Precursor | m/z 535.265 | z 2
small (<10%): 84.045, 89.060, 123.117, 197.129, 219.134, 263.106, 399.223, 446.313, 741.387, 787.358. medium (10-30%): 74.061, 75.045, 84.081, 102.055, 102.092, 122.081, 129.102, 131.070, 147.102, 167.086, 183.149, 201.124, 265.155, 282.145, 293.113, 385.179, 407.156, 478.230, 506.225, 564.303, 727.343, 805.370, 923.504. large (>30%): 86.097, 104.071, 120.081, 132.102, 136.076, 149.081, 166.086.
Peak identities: 166.086 = y1 +F; 265.155 = y2 +V; 564.303 = y5 +PTT; 293.113 = b2 +YE; 407.156 = b3 +N; 506.225 = b4 +V; 805.370 = b7 +PTT; 787.358 = b7-H2O; 478.230 = a4; 399.223 = VPTT internal; 74.061 = imm(T); 84.045 = imm(E-H2O); 102.055 = imm(E); 120.081 = imm(F); 136.076 = imm(Y)
Putative peptide: YENVPTTVF
Posterior probability: 99%
Elemental formula: C50H72N10O16
Calculated monoisotopic mass: 1068.5128 Da
Matched intensity: 43%
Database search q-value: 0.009
Measured neutral mass: 1068.515 Da
Residues whose order the peaks leave open: Y1-E2, P5-T7

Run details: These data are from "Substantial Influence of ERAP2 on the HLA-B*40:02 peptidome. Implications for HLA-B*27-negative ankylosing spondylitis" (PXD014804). Biological source: Homo sapiens. Sample details: strain: HMy2.C1R transfected with HLA-B*40:02; material: B lymphoblastoid cells; extract: HLA class I-bound peptides (W6/32 immunoaffinity, acid elution). No protease digestion was performed before the peptides were measured. Measured on Q Exactive (HCD).